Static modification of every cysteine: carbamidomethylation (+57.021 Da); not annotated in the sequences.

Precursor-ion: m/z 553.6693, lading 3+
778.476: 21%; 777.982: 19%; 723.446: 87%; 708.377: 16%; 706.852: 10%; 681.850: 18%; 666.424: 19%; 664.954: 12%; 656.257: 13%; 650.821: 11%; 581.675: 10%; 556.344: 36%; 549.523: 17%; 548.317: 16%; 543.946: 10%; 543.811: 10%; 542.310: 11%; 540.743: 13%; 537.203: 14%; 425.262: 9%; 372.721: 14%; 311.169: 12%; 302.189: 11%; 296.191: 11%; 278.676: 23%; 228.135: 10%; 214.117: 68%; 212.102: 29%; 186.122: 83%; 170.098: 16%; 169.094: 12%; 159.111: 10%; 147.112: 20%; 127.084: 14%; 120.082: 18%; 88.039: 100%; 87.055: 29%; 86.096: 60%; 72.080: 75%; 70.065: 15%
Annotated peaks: none
First choice: no peptide assigned

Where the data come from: The sample was sourced from Homo sapiens. Proteolytic enzyme: trypsin. How were the spectra acquired? On 6550 iFunnel Q-TOF LC/MS, using CID.